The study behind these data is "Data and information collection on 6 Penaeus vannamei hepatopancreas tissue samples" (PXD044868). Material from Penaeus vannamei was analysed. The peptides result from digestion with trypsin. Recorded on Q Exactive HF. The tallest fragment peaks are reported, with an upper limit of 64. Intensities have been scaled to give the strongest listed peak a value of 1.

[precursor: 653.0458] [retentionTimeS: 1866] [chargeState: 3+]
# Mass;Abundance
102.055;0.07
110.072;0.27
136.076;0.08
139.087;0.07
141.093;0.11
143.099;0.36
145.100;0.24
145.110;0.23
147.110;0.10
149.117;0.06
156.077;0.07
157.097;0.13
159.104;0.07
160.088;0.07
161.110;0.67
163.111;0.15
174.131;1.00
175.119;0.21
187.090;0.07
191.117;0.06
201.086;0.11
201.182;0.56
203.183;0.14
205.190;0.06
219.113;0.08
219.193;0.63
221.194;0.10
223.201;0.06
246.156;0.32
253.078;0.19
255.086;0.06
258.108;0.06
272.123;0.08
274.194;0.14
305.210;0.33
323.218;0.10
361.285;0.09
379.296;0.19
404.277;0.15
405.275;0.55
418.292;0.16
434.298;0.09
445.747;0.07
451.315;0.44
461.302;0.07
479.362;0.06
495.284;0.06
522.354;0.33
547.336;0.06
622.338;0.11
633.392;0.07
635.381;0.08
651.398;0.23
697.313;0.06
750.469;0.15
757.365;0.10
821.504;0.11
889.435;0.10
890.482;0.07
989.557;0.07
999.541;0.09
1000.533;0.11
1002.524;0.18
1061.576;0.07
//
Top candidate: VK[iTRAQ8plex]GEAEAFAVEAK[iTRAQ8plex], probability 90%
Monoisotopic mass: 1956.1142 Da; Matched intensity: 15%; Cleavages seen: 6 of 12; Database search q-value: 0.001; From protein: Flotillin-1 (C7M84_011035, A0A3R7PLU5); Organism: Penaeus vannamei; Residues whose order the peaks leave open: V1-A7
Peak identities:
102.055  imm(E)
434.298  y1-NH3
451.315  y1
495.284  b7++
522.354  y2
633.392  y3-H2O
651.398  y3
750.469  y4
821.504  y5
989.557  b7